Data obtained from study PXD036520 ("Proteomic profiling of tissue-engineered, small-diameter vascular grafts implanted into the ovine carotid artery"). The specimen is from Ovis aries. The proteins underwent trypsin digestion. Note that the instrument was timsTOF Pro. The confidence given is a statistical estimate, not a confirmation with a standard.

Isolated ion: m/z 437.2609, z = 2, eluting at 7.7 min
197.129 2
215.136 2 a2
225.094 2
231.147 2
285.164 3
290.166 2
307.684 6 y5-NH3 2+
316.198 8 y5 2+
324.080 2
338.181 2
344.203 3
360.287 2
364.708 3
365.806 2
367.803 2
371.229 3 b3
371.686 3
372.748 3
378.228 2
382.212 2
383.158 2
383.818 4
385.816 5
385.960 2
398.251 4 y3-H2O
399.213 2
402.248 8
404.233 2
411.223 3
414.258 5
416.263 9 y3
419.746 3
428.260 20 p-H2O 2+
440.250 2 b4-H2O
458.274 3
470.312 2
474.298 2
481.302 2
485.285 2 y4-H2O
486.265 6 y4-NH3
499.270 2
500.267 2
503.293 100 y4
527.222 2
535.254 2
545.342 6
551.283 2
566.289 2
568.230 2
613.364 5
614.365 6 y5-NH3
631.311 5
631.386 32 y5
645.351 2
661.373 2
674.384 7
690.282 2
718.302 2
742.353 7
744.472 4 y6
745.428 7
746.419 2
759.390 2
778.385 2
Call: ELKSQLR
Confidence: good, 95%
Chemical formula: C37H68N12O12
Calculated mass: 872.5080 Da
Mass error: -0.8 ppm
Order not shown by the fragments: Q5-R7